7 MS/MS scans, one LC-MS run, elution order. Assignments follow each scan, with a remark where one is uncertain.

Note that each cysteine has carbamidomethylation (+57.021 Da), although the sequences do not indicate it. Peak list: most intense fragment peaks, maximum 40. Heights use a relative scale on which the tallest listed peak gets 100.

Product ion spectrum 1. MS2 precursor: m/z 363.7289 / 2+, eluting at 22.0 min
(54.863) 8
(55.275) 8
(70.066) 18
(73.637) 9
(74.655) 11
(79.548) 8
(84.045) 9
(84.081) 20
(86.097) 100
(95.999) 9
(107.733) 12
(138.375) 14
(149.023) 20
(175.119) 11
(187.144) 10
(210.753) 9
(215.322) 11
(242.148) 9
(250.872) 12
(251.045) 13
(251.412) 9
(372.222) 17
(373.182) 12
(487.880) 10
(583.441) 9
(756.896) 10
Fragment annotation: 372.222 (y3), 242.148 (b3), 70.066 (imm. P), 84.045 (imm. Q-NH3), 84.081 (imm. K-NH3), 86.097 (imm. L/I)
Peptide matches:
- AAVLPQK [likely]

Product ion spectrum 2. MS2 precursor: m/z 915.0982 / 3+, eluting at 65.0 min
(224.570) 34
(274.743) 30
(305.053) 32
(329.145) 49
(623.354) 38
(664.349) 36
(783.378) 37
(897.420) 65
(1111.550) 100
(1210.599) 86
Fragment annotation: 623.354 (y5), 783.378 (y6), 897.420 (y7), 1111.550 (y9), 329.145 (b3)
Peptide matches:
- VDNLEEM[Oxidation]LAQCDVVTINCPLHEK [possible]

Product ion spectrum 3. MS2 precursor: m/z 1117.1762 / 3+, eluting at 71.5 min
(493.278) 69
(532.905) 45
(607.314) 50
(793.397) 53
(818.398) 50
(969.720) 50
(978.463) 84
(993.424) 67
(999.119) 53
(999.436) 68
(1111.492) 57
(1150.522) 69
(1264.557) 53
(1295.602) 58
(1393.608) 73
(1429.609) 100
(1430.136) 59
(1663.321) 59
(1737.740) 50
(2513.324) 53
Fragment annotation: 607.314 (y5), 793.397 (y6), 978.463 (y8), 1150.522 (y10), 1264.557 (y11), 1393.608 (y12), 493.278 (b4), 1111.492 (prec-NH3^3)
Peptide matches:
- ELLHFDQDFQTTHSGSLENGDNAWFVEGR [probable]
Elemental formula: C147H209N41O50
Theoretical neutral mass: 3348.5072 Da
Protein: Acetyl-coenzyme A synthetase (ASPBRDRAFT_43884, A0A1L9UH34)
Residues: 66-94
Organism: Aspergillus brasiliensis

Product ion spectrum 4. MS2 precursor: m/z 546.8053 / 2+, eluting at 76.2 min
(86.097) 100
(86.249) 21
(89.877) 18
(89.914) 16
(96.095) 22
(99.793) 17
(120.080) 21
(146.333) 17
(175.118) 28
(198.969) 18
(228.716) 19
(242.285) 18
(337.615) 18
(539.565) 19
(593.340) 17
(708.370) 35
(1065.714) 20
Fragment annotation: 175.118 (y1), 593.340 (y5), 708.370 (y6), 86.097 (imm. L/I), 120.080 (imm. F)
Peptide matches:
- SALLDAFLSR [probable]
Elemental formula: C49H81N13O15
Theoretical neutral mass: 1091.5975 Da
Protein: Mitochondrial Rho GTPase (ASPBRDRAFT_36911, A0A1L9V132)
Residues: 438-447
Organism: Aspergillus brasiliensis

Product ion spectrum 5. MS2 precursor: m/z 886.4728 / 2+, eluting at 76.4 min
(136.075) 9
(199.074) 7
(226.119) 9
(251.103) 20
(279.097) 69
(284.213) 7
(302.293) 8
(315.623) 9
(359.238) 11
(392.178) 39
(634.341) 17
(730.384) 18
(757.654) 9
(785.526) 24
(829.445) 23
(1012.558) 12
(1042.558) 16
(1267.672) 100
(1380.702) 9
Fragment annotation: 359.238 (y3), 829.445 (y8), 1267.672 (y12), 634.341 (y12^2), 279.097 (b2), 392.178 (b3), 730.384 (b6), 1042.558 (b9), 251.103 (a2), 226.119 (internal PQ), 136.075 (imm. Y)
Peptide matches:
- DYLLPQNVVANADLAR [probable]
Elemental formula: C78H126N22O25
Theoretical neutral mass: 1770.9264 Da
Protein: Large ribosomal subunit protein uL4 (ASPBRDRAFT_45745, A0A1L9UCZ0)
Residues: 239-254
Organism: Aspergillus brasiliensis

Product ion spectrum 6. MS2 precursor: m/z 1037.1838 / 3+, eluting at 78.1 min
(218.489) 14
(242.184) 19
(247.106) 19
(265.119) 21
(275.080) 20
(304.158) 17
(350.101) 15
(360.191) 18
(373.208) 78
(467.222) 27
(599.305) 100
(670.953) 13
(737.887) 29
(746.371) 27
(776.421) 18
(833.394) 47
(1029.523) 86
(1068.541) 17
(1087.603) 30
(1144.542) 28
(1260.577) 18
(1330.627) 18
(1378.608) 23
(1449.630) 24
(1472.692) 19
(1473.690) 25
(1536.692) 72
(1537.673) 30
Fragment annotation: 373.208 (y3), 599.305 (y5), 746.371 (y6), 833.394 (y7), 1029.523 (y9), 1144.542 (y10), 1378.608 (y12), 1449.630 (y13), 1536.692 (y14), 265.119 (b2), 1087.603 (b10), 737.887 (b13^2), 1472.692 (y14-CH4SO), 247.106 (b2-H2O), 360.191 (b3-H2O), 1473.690 (b27-NH3^2), 242.184 (internal LK), 275.080 (internal CN), 350.101 (internal SM[Oxidation]D)
Peptide matches:
- YTLKPGQSVLCNLVSASM[Oxidation]DPVSFPEPEK [probable]
Elemental formula: C137H217N33O45S2
Theoretical neutral mass: 3108.5148 Da
Protein: linoleate 8R-lipoxygenase (ASPBRDRAFT_127895, A0A1L9UH05)
Residues: 960-987
Organism: Aspergillus brasiliensis

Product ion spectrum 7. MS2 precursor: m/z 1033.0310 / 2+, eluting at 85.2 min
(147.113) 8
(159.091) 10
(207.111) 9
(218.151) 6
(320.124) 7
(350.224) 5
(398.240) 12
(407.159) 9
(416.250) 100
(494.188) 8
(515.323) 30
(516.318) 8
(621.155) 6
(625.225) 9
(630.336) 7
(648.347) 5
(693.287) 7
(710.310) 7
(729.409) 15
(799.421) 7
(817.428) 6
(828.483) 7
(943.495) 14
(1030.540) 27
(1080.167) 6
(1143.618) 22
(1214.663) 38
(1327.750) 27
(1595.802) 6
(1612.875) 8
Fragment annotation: 147.113 (y1), 218.151 (y2), 416.250 (y4), 515.323 (y5), 630.336 (y6), 729.409 (y7), 828.483 (y8), 943.495 (y9), 1030.540 (y10), 1143.618 (y11), 1214.663 (y12), 1327.750 (y13), 1612.875 (y16), 625.225 (b6), 398.240 (y4-H2O), 320.124 (internal FGD), 407.159 (internal SFGD)
Peptide matches:
- MSSFGDILALSDVVDVPTAK [confident]
Elemental formula: C91H149N21O31S
Theoretical neutral mass: 2064.0449 Da
Protein: MGS-like domain-containing protein (ASPBRDRAFT_44222, A0A1L9UI06)
Residues: 311-330
Organism: Aspergillus brasiliensis

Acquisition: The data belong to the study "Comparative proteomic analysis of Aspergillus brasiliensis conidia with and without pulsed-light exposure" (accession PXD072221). Species sampled: Aspergillus brasiliensis CBS 101740. The proteins underwent trypsin digestion. MS used: Q Exactive HF.